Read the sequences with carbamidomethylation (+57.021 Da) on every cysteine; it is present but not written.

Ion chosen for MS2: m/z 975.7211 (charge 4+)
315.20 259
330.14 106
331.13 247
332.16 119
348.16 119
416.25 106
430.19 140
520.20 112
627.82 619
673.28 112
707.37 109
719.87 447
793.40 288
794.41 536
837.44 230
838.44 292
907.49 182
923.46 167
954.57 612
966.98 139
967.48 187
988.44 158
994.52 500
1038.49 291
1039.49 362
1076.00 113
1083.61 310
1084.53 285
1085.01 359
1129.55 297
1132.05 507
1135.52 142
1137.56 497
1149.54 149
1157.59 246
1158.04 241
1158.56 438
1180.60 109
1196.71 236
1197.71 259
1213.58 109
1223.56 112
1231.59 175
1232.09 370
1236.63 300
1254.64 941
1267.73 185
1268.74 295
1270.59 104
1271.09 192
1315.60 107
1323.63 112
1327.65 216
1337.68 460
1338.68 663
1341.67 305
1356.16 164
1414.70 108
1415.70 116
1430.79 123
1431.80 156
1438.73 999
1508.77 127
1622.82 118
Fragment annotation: y3+ (315.20), y4+ (416.25), y6+ (707.37), y7+ (794.41), y8+ (907.49), y9+ (994.52), y10+ (1157.59), y11+ (1254.64), y11++ (627.82), y12+ (1341.67), y13+ (1438.73), y13++ (719.87), y14++ (793.40), b3+ (331.13), b4+ (430.19), b6+ (673.28), b10+ (1129.55), b12+ (1327.65), b20++ (1084.53), b21++ (1158.04), b22++ (1231.59), b24++ (1323.63), y11-H2O+ (1236.63), b20-NH3++ (1076.00), b21-NH3++ (1149.54), b23-H2O++ (1271.09), internal-SPY-H2O (330.14), internal-FPS (332.16), internal-SPY (348.16), b22++ iso1 (1232.09)
Top candidate: SQDVNELSKQPTPDKAEDNAFFPSPYSLSQYTAPK
Estimated confidence: 0.99
Elemental formula: C173H259N43O60 | Calculated mass: 3898.8537 Da | Error: +0.4 ppm | Matched intensity: 51% | Bond coverage: 17 of 34 | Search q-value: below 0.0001 | Precursor neutral mass: 3898.855 Da

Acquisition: Taxonomy: Staphylococcus aureus. Sample conditions: material: cytoplasmic proteins; method: label-free nanoLC-MS/MS. Protease for the digest: trypsin.